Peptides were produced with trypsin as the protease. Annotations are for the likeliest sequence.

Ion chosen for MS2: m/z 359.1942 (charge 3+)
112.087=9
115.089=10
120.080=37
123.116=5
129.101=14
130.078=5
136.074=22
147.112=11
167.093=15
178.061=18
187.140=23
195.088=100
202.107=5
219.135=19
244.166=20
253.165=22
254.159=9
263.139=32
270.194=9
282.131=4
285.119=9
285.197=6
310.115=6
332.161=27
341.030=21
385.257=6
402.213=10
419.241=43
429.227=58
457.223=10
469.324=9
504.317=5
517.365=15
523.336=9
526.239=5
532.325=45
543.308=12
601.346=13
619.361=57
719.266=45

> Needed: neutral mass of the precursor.
Applying (m/z − 1.00728) × 3 yields 1074.561 Da.

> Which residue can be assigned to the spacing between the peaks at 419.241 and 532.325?
Taking the difference yields 113.084, in agreement with leucine or isoleucine (L/I), residue mass 113.084.

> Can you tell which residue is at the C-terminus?
Residue: phenylalanine (F).

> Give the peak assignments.
m/z 112.087: imm R-17
m/z 120.080: imm F
m/z 136.074: imm Y
m/z 167.093: a2
m/z 195.088: b2
m/z 263.139: y2
m/z 270.194: int. LR
m/z 402.213: y3-17
m/z 419.241: y3
m/z 429.227: a4
m/z 457.223: b4
m/z 526.239: b5-18
m/z 532.325: y4
m/z 601.346: y5-18
m/z 619.361: y5

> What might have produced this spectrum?
GHYVSLRPF - very high

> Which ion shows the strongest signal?
The ion b2 accounts for m/z 195.088: the first 2 residues (GH), charge 1+.

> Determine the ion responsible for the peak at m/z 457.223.
m/z 457.223 = b4; the first 4 residues (GHYV), charge 1+.